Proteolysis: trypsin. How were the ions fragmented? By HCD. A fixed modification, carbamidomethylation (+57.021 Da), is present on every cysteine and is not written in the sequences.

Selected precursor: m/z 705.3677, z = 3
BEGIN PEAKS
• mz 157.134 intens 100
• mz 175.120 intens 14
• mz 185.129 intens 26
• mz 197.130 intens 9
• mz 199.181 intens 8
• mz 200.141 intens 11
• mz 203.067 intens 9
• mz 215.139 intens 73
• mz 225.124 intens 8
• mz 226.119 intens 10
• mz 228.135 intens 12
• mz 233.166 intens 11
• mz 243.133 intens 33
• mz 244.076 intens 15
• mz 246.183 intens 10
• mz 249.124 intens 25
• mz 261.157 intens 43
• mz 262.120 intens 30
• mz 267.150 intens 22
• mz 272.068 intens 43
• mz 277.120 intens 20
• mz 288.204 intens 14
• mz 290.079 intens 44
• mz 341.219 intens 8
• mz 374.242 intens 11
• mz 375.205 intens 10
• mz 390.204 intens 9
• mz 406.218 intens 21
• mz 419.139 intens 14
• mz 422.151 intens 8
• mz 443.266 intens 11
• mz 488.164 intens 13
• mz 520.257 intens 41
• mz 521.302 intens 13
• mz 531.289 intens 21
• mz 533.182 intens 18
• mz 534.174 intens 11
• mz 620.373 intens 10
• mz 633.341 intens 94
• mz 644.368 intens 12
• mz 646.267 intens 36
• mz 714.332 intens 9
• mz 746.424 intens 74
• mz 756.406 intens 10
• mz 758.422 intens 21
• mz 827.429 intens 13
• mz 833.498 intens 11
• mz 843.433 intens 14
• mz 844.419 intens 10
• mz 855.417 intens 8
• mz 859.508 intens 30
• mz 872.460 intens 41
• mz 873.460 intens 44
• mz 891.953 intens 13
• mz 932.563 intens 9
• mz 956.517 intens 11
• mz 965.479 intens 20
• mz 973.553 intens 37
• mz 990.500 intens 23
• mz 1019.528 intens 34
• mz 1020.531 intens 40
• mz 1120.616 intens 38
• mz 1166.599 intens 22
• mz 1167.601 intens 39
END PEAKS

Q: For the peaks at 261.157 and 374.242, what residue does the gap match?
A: Measured gap 113.085 versus residue mass 113.084: a match to leucine or isoleucine (L/I).

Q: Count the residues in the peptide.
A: Length: 18 residues.

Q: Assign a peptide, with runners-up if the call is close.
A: AIFEEDYADKVNVVFINK (0.99)

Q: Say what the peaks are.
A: 157.134 = a2, 261.157 = y2, 185.129 = b2, 965.479 = y16(2+), 521.302 = y4, 891.953 = y15(2+), 827.429 = y14(2+), 374.242 = y3, 833.498 = y7, 620.373 = y5, 932.563 = y8
Apparently also in the isolation window: EIFFNNINELR, 2+, precursor 704.87. Ions: 175.120 = y1, 243.133 = b2, 288.204 = y2, 390.204 = b3, 531.289 = y4, 758.422 = y6, 872.460 = y7, 1019.528 = y8, 1166.599 = y9